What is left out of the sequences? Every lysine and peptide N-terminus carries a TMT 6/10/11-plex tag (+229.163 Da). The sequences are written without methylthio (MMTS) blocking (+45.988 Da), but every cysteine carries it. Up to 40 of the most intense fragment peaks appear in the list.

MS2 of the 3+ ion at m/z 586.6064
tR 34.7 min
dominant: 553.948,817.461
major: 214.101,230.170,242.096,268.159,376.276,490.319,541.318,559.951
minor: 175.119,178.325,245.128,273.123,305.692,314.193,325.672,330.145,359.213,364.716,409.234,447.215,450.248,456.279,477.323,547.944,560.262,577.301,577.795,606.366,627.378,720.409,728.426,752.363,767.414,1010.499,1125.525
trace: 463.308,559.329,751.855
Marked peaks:
- y1, 175.12
- whole tag, 230.17
- y4 2+, 268.16
- y2-NH3, 314.19
- y5 2+, 325.67
- b1, 359.21
- y7 2+, 447.22
- b3-H3PO4, 541.32
- precursor-H3PO4 3+, 553.95
- y9 2+, 560.26
- b5-H3PO4, 767.41
- b7-H3PO4, 1010.50
- b8-H3PO4, 1125.53
Best candidate: ELS(ph)PEQDDGFRR
How sure: very strong
Modifications: phosphorylation on S3
Theoretical neutral mass: 1756.7984 Da
Share of listed intensity explained: 42%
Bond coverage: 6 of 11

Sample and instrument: The sample comes from Mus musculus. Sample conditions: strain: C57BL/6J; material: quadriceps muscle; extract: TiO2 phosphopeptide enrichment (acetyl-lysine flow-through); sex: female; mixed groups: young, aged, aged + Corylin, pooled reference. The proteins were cleaved with trypsin. The instrument used was Orbitrap Fusion Lumos.